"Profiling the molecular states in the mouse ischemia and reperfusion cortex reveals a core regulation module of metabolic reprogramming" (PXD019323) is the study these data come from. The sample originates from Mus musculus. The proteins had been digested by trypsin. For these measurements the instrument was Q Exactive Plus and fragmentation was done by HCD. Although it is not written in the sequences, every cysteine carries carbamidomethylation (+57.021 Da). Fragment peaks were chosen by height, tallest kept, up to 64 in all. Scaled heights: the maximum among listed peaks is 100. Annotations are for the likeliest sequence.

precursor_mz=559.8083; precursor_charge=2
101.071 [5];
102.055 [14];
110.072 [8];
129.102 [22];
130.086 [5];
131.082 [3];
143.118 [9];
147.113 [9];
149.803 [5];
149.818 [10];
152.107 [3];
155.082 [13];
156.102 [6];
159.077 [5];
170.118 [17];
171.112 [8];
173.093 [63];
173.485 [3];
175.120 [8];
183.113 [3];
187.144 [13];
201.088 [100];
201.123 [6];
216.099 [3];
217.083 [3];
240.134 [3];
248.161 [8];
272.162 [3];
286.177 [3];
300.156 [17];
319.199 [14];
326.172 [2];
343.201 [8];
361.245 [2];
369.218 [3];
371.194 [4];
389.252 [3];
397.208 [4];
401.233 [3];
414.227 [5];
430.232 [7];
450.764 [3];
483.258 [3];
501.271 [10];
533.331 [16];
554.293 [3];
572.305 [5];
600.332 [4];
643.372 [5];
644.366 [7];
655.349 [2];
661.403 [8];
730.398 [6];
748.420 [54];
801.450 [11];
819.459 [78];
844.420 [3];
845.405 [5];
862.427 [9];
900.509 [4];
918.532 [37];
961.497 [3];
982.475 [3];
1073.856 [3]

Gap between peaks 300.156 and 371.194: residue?
Gap of 71.038 observed, consistent with residue mass 71.037 for alanine (A).

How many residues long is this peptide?
Residue count: 10.

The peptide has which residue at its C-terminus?
That is lysine (K).

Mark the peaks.
y1 +K = 147.11 | y2 +T = 248.16 | y3 +A = 319.20 | y4 +K[hydroxyisobutyryl] = 533.33 | y6 +SQ = 748.42 | y7 +A = 819.46 | y8 +V = 918.53 | b2 +AE = 201.09 | b3 +V = 300.16 | b4 +A = 371.19 | y1-H2O = 129.10 | y1-NH3 = 130.09 | y5-NH3 = 644.37 | y7-H2O = 801.45 | y8-H2O(2+) = 450.76 | a2 = 173.09 | a3 = 272.16 | a4 = 343.20 | int AS-CO = 131.08 | int VA-CO = 143.12 | int AS = 159.08 | int VA = 171.11 | int SQ = 216.10 | int K[hydroxyisobutyryl]A = 286.18 | int SQK[hydroxyisobutyryl] = 430.23 | int ASQK[hydroxyisobutyryl] = 501.27 | immonium Q = 101.07 | immonium E = 102.06

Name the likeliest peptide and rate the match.
- AEVASQK[hydroxyisobutyryl]ATK - very likely, 90%

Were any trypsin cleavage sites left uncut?
The peptide contains none.

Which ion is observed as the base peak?
That peak, m/z 201.088, is b2: the first 2 residues (AE), charge 1+.

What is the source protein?
Band 4.1-like protein 2 (Epb41l2, O70318), residues 197 to 206.